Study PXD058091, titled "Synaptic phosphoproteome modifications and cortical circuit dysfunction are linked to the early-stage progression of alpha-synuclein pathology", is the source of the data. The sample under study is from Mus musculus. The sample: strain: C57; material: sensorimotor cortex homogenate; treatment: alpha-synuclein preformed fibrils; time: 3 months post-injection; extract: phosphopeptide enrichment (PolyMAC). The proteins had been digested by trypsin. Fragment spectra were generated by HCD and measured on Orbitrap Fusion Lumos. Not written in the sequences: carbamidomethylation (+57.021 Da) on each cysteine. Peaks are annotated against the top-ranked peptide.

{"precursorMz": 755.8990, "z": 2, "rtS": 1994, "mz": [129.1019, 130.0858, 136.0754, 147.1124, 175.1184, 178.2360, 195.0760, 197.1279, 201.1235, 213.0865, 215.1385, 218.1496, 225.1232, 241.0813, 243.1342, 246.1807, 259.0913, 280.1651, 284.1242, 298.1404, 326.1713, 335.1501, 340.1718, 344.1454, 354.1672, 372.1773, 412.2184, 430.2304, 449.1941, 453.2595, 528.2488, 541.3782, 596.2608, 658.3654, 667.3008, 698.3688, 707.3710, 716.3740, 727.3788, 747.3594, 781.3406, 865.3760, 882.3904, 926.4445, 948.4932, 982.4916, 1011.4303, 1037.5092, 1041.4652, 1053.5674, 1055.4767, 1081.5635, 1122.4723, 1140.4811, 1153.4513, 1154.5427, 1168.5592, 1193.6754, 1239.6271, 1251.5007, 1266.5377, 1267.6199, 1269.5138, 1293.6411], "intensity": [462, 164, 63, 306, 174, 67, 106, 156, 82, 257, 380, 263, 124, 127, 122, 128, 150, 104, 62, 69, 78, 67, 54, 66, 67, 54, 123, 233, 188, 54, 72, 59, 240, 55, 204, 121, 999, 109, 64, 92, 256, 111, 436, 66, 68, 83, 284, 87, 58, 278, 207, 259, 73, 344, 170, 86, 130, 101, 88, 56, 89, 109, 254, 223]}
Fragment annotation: y1 147.11 | y2 218.15 | y4 430.23 | b3 344.15 | b6 727.38 | b9 982.49 | b10 1081.56 | b12 1293.64 | y1-H2O 129.10 | y1-NH3 130.09 | y4-H2O 412.22 | a2 201.12 | a10 1053.57
Top candidate: DLDINRPGTVPN(deam)AK
Match probability: 90%
Lower-ranked matches: none found
Error: +3.1 ppm | Bonds covered: 6 of 13 | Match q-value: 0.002 | Order not fixed by the main ion series: D1-D3, I4-R6, P7-T9, P11-N12